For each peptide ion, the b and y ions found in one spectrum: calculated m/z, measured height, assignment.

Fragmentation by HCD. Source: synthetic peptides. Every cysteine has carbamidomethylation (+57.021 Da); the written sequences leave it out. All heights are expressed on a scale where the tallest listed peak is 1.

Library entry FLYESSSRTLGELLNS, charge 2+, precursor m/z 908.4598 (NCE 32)
mz 106.050 intensity 0.015 (y1)
mz 220.093 intensity 0.514 (y2)
mz 261.160 intensity 0.920 (b2)
mz 333.177 intensity 0.145 (y3)
mz 424.223 intensity 0.250 (b3)
mz 446.261 intensity 0.087 (y4)
mz 536.259 intensity 0.066 (b9^2+)
mz 553.266 intensity 0.102 (b4)
mz 592.801 intensity 0.019 (b10^2+)
mz 621.312 intensity 0.096 (b11^2+)
mz 640.298 intensity 0.020 (b5)
mz 685.833 intensity 0.296 (b12^2+)
mz 727.330 intensity 0.021 (b6)
mz 742.375 intensity 0.069 (b13^2+)
mz 970.463 intensity 0.185 (b8)
mz 1002.558 intensity 0.059 (y9)
mz 1071.510 intensity 0.198 (b9)
mz 1089.590 intensity 0.123 (y10)
mz 1176.622 intensity 0.167 (y11)
mz 1184.595 intensity 0.355 (b10)
mz 1241.616 intensity 0.153 (b11)
mz 1263.654 intensity 0.323 (y12)
mz 1370.659 intensity 1.000 (b12)
mz 1392.697 intensity 0.216 (y13)
mz 1483.743 intensity 0.475 (b13)
mz 1555.760 intensity 0.186 (y14)
mz 1596.827 intensity 0.228 (b14)

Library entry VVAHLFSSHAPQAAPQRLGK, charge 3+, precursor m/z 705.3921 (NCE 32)
mz 147.113 intensity 0.113 (y1)
mz 199.144 intensity 0.175 (b2)
mz 270.181 intensity 0.034 (b3)
mz 317.218 intensity 0.037 (y3)
mz 407.240 intensity 0.220 (b4)
mz 489.761 intensity 0.452 (b9^2+)
mz 520.324 intensity 0.220 (b5)
mz 525.280 intensity 0.315 (b10^2+)
mz 533.312 intensity 1.000 (y10^2+)
mz 568.830 intensity 0.068 (y11^2+)
mz 637.836 intensity 0.147 (b12^2+)
mz 673.354 intensity 0.151 (b13^2+)
mz 698.431 intensity 0.579 (y6)
mz 708.873 intensity 0.139 (b14^2+)
mz 724.392 intensity 0.043 (y14^2+)
mz 769.468 intensity 0.246 (y7)
mz 797.926 intensity 0.391 (y15^2+)
mz 840.505 intensity 0.345 (y8)
mz 854.468 intensity 0.318 (y16^2+)
mz 958.516 intensity 0.175 (y18^2+)
mz 968.564 intensity 0.136 (y9)
mz 978.516 intensity 0.061 (b9)
mz 1049.553 intensity 0.365 (b10)
mz 1065.616 intensity 0.697 (y10)
mz 1136.653 intensity 0.114 (y11)

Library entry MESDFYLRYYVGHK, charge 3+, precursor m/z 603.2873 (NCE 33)
mz 147.113 intensity 0.191 (y1)
mz 261.090 intensity 0.427 (b2)
mz 284.172 intensity 0.155 (y2)
mz 341.193 intensity 0.245 (y3)
mz 348.122 intensity 0.031 (b3)
mz 440.262 intensity 0.082 (y4)
mz 461.748 intensity 0.021 (y7^2+)
mz 463.149 intensity 0.015 (b4)
mz 518.290 intensity 0.045 (y8^2+)
mz 599.822 intensity 0.090 (y9^2+)
mz 603.325 intensity 0.560 (y5)
mz 673.356 intensity 0.333 (y10^2+)
mz 730.870 intensity 0.125 (y11^2+)
mz 766.388 intensity 0.188 (y6)
mz 774.386 intensity 1.000 (y12^2+)
mz 838.907 intensity 0.604 (y13^2+)
mz 922.489 intensity 0.038 (y7)
mz 1035.573 intensity 0.034 (y8)
mz 1198.637 intensity 0.023 (y9)
mz 1524.683 intensity 0.006 (b12)

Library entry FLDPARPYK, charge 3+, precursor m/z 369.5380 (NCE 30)
mz 147.113 intensity 0.096 (y1)
mz 261.160 intensity 0.040 (b2)
mz 310.176 intensity 0.027 (y2)
mz 317.687 intensity 0.013 (y5^2+)
mz 366.214 intensity 1.000 (y6^2+)
mz 376.187 intensity 0.011 (b3)
mz 407.229 intensity 0.058 (y3)
mz 423.727 intensity 0.122 (y7^2+)
mz 480.269 intensity 0.017 (y8^2+)
mz 563.330 intensity 0.063 (y4)
mz 634.367 intensity 0.239 (y5)
mz 731.420 intensity 0.388 (y6)
mz 846.447 intensity 0.052 (y7)

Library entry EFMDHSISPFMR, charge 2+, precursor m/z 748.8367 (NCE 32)
mz 175.119 intensity 0.298 (y1)
mz 277.118 intensity 0.221 (b2)
mz 306.159 intensity 0.030 (y2)
mz 453.228 intensity 0.085 (y3)
mz 487.747 intensity 0.315 (y8^2+)
mz 523.186 intensity 0.011 (b4)
mz 545.261 intensity 0.130 (y9^2+)
mz 550.281 intensity 0.333 (y4)
mz 610.781 intensity 0.137 (y10^2+)
mz 637.313 intensity 0.552 (y5)
mz 660.245 intensity 0.115 (b5)
mz 684.315 intensity 0.133 (y11^2+)
mz 747.277 intensity 0.107 (b6)
mz 750.397 intensity 0.489 (y6)
mz 837.429 intensity 1.000 (y7)
mz 860.361 intensity 0.027 (b7)
mz 947.393 intensity 0.050 (b8)
mz 974.488 intensity 0.366 (y8)
mz 1089.515 intensity 0.254 (y9)
mz 1191.514 intensity 0.017 (b10)
mz 1220.555 intensity 0.112 (y10)
mz 1367.624 intensity 0.017 (y11)

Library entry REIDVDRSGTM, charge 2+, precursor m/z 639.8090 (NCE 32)
mz 150.058 intensity 0.152 (y1)
mz 251.106 intensity 0.129 (y2)
mz 286.151 intensity 0.109 (b2)
mz 399.235 intensity 0.079 (b3)
mz 442.733 intensity 0.229 (b7^2+)
mz 486.249 intensity 0.053 (b8^2+)
mz 497.237 intensity 0.208 (y9^2+)
mz 514.262 intensity 1.000 (b4)
mz 514.760 intensity 0.073 (b9^2+)
mz 551.261 intensity 0.701 (y5)
mz 565.283 intensity 0.184 (b10^2+)
mz 613.330 intensity 0.189 (b5)
mz 666.288 intensity 0.064 (y6)
mz 728.357 intensity 0.664 (b6)
mz 765.356 intensity 0.924 (y7)
mz 880.383 intensity 0.211 (y8)
mz 993.467 intensity 0.281 (y9)
mz 1122.510 intensity 0.213 (y10)

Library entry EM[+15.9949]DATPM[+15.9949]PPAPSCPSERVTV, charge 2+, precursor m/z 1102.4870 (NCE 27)
mz 277.085 intensity 0.044 (b2)
mz 463.149 intensity 0.052 (b4)
mz 474.303 intensity 0.045 (y4)
mz 564.197 intensity 0.338 (b5)
mz 698.848 intensity 0.455 (y13^2+)
mz 787.431 intensity 0.249 (y7)
mz 808.285 intensity 0.221 (b7)
mz 820.892 intensity 1.000 (y15^2+)
mz 871.416 intensity 0.125 (y16^2+)
mz 993.424 intensity 0.044 (b18^2+)
mz 1043.948 intensity 0.039 (b19^2+)
mz 1073.428 intensity 0.162 (b10)
mz 1131.546 intensity 0.579 (y10)
mz 1396.689 intensity 0.681 (y13)
mz 1640.777 intensity 0.209 (y15)

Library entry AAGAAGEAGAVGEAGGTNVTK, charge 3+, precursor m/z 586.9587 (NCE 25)
mz 143.081 intensity 0.369 (b2)
mz 147.113 intensity 0.391 (y1)
mz 200.103 intensity 0.250 (b3)
mz 271.140 intensity 0.185 (b4)
mz 281.663 intensity 0.081 (y5^2+)
mz 342.177 intensity 0.242 (b5)
mz 374.203 intensity 0.084 (y8^2+)
mz 516.770 intensity 0.085 (y11^2+)
mz 528.241 intensity 0.209 (b7)
mz 599.278 intensity 0.125 (b8)
mz 619.341 intensity 0.258 (y6)
mz 656.300 intensity 0.167 (b9)
mz 676.362 intensity 1.000 (y7)
mz 727.337 intensity 0.621 (b10)
mz 744.868 intensity 0.168 (y17^2+)
mz 747.400 intensity 0.646 (y8)
mz 808.897 intensity 0.351 (y19^2+)
mz 826.405 intensity 0.495 (b11)
mz 876.442 intensity 0.203 (y9)
mz 883.427 intensity 0.207 (b12)
mz 933.464 intensity 0.738 (y10)
mz 1012.469 intensity 0.151 (b13)
mz 1032.532 intensity 0.178 (y11)